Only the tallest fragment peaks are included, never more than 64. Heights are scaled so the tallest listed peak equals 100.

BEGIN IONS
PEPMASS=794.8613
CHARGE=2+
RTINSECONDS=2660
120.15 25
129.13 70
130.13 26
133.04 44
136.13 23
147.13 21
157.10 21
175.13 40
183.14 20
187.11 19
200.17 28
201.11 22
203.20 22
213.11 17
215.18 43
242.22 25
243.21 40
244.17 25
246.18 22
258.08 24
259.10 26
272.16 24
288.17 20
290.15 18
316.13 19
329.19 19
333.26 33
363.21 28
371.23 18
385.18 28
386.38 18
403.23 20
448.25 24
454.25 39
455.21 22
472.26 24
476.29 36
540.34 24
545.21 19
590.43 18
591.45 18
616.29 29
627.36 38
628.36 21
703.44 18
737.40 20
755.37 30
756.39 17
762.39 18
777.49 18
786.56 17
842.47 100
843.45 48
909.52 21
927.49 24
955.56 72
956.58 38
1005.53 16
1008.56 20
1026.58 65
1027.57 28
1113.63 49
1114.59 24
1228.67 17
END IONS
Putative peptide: [Gln->pyro-Glu]-QFGC[Carbamidomethyl]SALSQSHLDR
Match probability: 99%
Mods: cyclisation to pyroglutamate on the N-terminus and carbamidomethylation on C4 | Molecular formula: C66H101N21O23S | Precursor mass error: -1.2 ppm | Explained intensity: 50% | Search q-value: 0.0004 | Protein: Tryptophan--tRNA ligase, cytoplasmic (A0A913XCH3) | Position in protein: 68-81 | Taxon: Exaiptasia diaphana | Residues whose order the peaks leave open: Q1-F2
Ions assigned: {"y1": 175.13, "y2": 290.15, "y3": 403.23, "y4": 540.34, "y5": 627.36, "y6": 755.37, "y7": 842.47, "y8": 955.56, "y9": 1026.58, "y10": 1113.63, "b2": 259.10, "b3": 316.13, "b4": 476.29, "y1-H2O": 157.10, "y2-H2O": 272.16, "y6-H2O": 737.40, "y9-H2O": 1008.56, "b2-NH3": 242.22, "b5-H2O": 545.21, "b6-H2O": 616.29, "a3": 288.17, "a4": 448.25, "imm(F)": 120.15, "y6 13C": 756.39, "y7 13C": 843.45, "y8 13C": 956.58, "y9 13C": 1027.57, "y10 13C": 1114.59}

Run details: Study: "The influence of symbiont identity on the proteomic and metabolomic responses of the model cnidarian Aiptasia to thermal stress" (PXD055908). Sample origin: Exaiptasia diaphana. Experimental condition: material: host tissue fraction (symbionts removed). The protein sample was treated with trypsin for digestion. Fragmentation was carried out by HCD, with Orbitrap Fusion Lumos as the instrument. Low-resolution MS/MS; allow 0.5 m/z on fragment masses.